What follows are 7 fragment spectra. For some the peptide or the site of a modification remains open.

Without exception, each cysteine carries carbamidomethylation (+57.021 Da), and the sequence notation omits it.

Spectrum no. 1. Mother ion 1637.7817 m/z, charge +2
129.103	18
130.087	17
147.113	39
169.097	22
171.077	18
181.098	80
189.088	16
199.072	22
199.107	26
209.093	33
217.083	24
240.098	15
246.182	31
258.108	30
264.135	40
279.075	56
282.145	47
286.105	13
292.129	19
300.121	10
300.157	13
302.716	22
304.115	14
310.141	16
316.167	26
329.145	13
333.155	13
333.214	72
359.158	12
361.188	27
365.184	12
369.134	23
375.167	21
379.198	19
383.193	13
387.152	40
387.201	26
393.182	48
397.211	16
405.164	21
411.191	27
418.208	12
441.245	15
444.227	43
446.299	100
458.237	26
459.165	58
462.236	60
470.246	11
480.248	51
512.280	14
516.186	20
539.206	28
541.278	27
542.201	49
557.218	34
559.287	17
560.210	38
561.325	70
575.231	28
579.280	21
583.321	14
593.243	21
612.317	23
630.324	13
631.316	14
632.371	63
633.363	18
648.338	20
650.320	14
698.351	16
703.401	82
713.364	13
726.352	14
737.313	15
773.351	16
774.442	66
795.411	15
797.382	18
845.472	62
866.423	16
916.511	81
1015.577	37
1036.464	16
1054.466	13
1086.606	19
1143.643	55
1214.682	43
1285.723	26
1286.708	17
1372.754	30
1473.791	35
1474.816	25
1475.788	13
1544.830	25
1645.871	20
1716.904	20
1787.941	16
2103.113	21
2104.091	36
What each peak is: nothing assigned
Hits: unassigned

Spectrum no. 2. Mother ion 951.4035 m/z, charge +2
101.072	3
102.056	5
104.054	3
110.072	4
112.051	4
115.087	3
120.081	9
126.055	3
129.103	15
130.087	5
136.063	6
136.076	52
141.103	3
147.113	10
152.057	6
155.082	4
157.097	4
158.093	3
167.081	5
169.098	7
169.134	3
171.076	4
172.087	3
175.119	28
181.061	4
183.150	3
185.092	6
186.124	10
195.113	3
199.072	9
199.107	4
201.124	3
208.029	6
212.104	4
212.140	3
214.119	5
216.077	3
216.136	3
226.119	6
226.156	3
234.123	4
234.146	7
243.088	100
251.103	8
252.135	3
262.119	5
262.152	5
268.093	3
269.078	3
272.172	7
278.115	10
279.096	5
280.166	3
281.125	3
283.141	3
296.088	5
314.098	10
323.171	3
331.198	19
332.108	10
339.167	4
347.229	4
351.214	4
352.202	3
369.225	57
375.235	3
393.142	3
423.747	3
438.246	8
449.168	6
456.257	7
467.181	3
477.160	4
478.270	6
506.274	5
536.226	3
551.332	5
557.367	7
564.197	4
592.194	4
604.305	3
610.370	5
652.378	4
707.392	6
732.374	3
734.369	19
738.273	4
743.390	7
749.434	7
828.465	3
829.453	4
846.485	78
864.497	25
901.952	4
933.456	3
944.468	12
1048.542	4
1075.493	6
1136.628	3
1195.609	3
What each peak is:
| m/z | ion |
|---|---|
| 175.119 | y1+ +R |
| 272.172 | y2+ +P |
| 369.225 | y3+ +P |
| 536.226 | y4+ +S[Phospho] |
| 944.468 | y8+ |
| 332.108 | b3+ +ESD |
| 158.093 | y1-NH3+ |
| 351.214 | y3-H2O+ |
| 352.202 | y3-NH3+ |
| 438.246 | y4-H3PO4+ |
| 551.332 | y5-H3PO4+ |
| 652.378 | y6-H3PO4+ |
| 749.434 | y7-H3PO4+ |
| 846.485 | y8-H3PO4+ |
| 423.747 | y8-H3PO4++ |
| 1048.542 | y10-H3PO4+ |
| 1195.609 | y11-H3PO4+ |
| 199.072 | b2-H2O+ |
| 314.098 | b3-H2O+ |
| 477.160 | b4-H2O+ |
| 592.194 | b5-NH3+ |
| 738.273 | b6-H2O+ |
| 102.056 | a1+ |
| 195.113 | int. PP |
| 199.107 | int. PT |
| 234.123 | int. NF-CO |
| 251.103 | int. DY-CO |
| 262.119 | int. NF |
| 278.115 | int. YN |
| 279.096 | int. DY |
| 393.142 | int. DYN |
| 120.081 | imm. F |
| 136.076 | imm. Y |
Hits:
1) ESDYNFSDPPTLS[Phospho]PPR - 98%

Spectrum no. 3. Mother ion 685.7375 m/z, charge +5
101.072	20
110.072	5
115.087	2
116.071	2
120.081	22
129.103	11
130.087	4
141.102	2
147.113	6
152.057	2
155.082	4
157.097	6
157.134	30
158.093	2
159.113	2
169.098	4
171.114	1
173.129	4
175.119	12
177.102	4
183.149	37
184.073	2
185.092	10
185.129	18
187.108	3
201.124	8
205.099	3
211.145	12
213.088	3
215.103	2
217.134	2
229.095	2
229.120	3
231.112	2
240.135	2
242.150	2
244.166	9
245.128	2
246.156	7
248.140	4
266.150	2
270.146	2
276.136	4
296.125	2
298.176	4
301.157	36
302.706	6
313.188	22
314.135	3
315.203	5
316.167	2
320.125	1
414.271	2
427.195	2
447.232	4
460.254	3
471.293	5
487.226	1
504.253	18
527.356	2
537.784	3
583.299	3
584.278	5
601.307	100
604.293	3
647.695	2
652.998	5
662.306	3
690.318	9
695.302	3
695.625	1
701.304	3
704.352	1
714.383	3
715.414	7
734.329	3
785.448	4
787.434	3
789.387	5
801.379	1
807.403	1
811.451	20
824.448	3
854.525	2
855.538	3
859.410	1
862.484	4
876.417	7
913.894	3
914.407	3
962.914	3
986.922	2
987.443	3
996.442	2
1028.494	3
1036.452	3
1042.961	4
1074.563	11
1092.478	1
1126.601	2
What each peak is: nothing assigned
Hits: none found

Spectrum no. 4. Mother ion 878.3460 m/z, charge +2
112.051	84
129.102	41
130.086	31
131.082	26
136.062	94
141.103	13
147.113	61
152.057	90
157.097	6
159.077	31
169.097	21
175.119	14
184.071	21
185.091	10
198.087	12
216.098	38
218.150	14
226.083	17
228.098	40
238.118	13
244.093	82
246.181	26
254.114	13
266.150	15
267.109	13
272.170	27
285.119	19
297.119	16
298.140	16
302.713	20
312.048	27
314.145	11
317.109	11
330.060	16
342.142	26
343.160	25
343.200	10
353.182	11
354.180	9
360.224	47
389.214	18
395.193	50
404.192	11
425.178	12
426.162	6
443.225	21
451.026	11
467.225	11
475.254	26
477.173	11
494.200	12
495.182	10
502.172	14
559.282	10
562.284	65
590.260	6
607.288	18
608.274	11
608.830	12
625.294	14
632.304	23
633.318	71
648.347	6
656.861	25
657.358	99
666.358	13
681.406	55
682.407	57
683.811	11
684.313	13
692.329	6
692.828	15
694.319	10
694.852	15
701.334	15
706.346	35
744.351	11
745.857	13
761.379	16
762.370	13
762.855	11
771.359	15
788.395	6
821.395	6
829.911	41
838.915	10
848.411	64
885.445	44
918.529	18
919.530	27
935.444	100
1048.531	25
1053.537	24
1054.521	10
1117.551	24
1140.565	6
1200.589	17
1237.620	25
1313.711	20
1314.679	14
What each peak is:
| m/z | ion |
|---|---|
| 147.113 | y1+ +K |
| 246.181 | y2+ +V |
| 360.224 | y3+ +N |
| 475.254 | y4+ +D |
| 562.284 | y5+ +S |
| 633.318 | y6+ +A |
| 761.379 | y7+ +Q |
| 848.411 | y8+ +S |
| 935.444 | y9+ +S |
| 1048.531 | y10+ +L |
| 159.077 | b2+ +SA |
| 129.102 | y1-H2O+ |
| 130.086 | y1-NH3+ |
| 343.200 | y3-NH3+ |
| 744.351 | y7-NH3+ |
| 1117.551 | y11-H3PO4+ |
| 559.282 | y11-H3PO4++ |
| 228.098 | b3-H3PO4+ |
| 342.142 | b4-H3PO4+ |
| 131.082 | a2+ |
| 317.109 | int. SDN |
| 762.370 | y7+ iso1 |
Hits:
1) SAS[Phospho]NTS[Phospho]LSSQASDNVK - 80%
2) SASNT[Phospho]S[Phospho]LSSQASDNVK - 10%
3) SAS[Phospho]NT[Phospho]SLSSQASDNVK - 5%
The fragments leave the site open.

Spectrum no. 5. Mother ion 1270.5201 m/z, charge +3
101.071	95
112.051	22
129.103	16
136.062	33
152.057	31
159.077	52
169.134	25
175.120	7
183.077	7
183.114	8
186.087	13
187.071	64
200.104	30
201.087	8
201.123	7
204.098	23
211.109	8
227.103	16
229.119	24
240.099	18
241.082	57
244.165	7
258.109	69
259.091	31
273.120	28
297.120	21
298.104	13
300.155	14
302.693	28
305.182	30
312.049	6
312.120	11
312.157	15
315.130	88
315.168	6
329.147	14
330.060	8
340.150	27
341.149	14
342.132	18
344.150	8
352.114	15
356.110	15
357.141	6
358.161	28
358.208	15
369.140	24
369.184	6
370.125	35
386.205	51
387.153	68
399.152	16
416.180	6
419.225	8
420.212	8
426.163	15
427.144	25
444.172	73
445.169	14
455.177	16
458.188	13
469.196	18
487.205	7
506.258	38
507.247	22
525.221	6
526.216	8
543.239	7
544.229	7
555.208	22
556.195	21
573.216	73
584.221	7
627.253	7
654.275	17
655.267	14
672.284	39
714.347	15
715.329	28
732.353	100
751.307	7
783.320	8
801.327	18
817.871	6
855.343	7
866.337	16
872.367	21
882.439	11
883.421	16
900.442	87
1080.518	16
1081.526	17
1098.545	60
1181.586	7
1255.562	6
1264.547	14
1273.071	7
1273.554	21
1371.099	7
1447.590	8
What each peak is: nothing assigned
Hits: no peptide assigned

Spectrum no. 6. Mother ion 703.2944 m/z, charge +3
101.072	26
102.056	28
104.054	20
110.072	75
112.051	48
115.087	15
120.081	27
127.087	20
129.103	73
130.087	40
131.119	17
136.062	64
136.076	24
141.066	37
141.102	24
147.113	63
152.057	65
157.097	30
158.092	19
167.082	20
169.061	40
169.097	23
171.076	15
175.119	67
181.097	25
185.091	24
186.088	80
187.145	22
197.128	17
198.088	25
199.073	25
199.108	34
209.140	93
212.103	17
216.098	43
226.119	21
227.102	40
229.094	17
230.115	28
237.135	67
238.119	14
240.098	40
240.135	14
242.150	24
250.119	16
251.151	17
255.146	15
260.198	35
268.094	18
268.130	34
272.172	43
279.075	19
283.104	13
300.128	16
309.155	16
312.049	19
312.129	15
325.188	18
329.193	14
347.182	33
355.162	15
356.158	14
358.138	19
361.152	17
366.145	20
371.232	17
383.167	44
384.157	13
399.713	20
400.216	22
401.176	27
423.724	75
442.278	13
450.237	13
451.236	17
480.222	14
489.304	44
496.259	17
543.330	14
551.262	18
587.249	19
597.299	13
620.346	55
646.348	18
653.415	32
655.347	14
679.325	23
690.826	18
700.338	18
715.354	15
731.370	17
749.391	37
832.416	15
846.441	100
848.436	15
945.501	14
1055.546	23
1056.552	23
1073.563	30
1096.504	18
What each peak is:
| m/z | ion |
|---|---|
| 147.113 | y1+ +K |
| 260.198 | y2+ +I |
| 489.304 | y4+ +TQ |
| 620.346 | y5+ +M |
| 749.391 | y6+ +E |
| 846.441 | y7+ +P |
| 423.724 | y7++ |
| 186.088 | b2+ +AN |
| 300.128 | b3+ +N |
| 401.176 | b4+ +T |
| 129.103 | y1-H2O+ |
| 130.087 | y1-NH3+ |
| 371.232 | y3-NH3+ |
| 731.370 | y6-H2O+ |
| 169.061 | b2-NH3+ |
| 283.104 | b3-NH3+ |
| 383.167 | b4-H2O+ |
| 597.299 | b6-H3PO4+ |
| 158.092 | a2+ |
| 358.138 | int. PEM |
| 361.152 | int. MTQ |
| 587.249 | int. PEMTQ |
| 700.338 | int. PEMTQI |
| 101.072 | imm. Q |
| 102.056 | imm. E |
| 104.054 | imm. M |
Hits:
1) ANNTIT[Phospho]PSS[Phospho]SEPEMTQIK - 30%
2) ANNTIT[Phospho]PS[Phospho]SSEPEMTQIK - 25%
3) ANNTIT[Phospho]PSSS[Phospho]EPEMTQIK - 15%
4) ANNTITPS[Phospho]S[Phospho]SEPEMTQIK - 10%
The fragments leave the site open.

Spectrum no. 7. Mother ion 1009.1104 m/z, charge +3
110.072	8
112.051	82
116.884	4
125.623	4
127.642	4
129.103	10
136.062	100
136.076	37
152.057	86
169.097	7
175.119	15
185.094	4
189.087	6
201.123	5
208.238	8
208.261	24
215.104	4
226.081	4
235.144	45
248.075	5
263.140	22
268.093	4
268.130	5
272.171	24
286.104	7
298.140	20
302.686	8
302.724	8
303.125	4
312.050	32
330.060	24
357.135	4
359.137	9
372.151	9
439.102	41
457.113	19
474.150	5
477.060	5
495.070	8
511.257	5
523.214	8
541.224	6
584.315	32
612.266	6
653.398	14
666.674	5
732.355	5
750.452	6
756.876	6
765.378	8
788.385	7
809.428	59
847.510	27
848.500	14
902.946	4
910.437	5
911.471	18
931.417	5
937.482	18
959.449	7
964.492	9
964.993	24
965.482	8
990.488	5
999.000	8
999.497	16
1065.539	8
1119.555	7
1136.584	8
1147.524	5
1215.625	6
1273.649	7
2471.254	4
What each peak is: nothing assigned
Hits: unassigned

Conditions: The specimen is from Neurospora crassa. Instrument = Q Exactive.